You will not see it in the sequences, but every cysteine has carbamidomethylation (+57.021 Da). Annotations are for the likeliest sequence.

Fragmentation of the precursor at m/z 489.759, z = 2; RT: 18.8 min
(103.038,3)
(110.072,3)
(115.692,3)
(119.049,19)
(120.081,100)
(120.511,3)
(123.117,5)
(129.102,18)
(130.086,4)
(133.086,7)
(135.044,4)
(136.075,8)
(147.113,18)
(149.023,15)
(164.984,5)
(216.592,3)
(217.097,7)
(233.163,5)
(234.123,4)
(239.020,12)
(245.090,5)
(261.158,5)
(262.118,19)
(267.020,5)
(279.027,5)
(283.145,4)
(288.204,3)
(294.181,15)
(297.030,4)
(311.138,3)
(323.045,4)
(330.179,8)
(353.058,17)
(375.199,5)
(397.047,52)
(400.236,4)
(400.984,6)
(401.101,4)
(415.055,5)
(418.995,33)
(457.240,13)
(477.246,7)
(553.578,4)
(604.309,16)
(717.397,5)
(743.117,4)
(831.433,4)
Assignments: y1 +K at 147.113 | y2 +F at 294.181 | y3 +Y at 457.240 | y4 +F at 604.309 | y5 +L at 717.397 | y6 +N at 831.433 | b2 +FN at 262.118 | b3 +L at 375.199 | y1-H2O at 129.102 | y1-NH3 at 130.086 | b2-NH3 at 245.090 | a2 at 234.123 | int LF-CO at 233.163 | int LF at 261.158 | int FY-CO at 283.145 | int FY at 311.138 | imm F at 120.081 | imm Y at 136.075
Assignment: FNLFYFK
Assignment confidence: firm
Bond coverage: 6 of 6
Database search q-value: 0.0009
Protein: BRCT domain-containing protein (DDB_G0292714, Q54D26)
Organism: Dictyostelium discoideum
Order not shown by the fragments: none

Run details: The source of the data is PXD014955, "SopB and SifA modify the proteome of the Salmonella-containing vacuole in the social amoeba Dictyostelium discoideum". Organisms in this study: Dictyostelium discoideum and Salmonella enterica subsp. enterica serovar Typhimurium str. 14028S. The sample: fraction: gel slice 2. Proteins were cut into peptides with trypsin. Mass spectrometer: Q Exactive. Fragmentation method: HCD.